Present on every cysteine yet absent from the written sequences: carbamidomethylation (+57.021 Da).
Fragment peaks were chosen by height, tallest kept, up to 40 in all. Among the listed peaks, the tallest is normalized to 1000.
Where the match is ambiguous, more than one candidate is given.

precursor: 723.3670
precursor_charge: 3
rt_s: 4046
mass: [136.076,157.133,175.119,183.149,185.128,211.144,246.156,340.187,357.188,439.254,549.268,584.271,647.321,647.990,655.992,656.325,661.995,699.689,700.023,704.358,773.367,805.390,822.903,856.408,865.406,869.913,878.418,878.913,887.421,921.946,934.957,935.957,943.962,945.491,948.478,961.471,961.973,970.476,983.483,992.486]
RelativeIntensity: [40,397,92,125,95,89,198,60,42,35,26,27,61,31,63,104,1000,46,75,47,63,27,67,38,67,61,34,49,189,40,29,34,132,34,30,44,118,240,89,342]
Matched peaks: nothing assigned
Proposed peptides: none found

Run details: Experimental condition: organism: Brassica napus; material: rapeseed protein isolate; extract: alkaline extraction, acid precipitation, soluble at pH 7.2, ultrafiltration 3 kDa. Enzymatic digestion was performed using trypsin. Acquisition details: instrument Orbitrap Exploris 480, fragmentation HCD.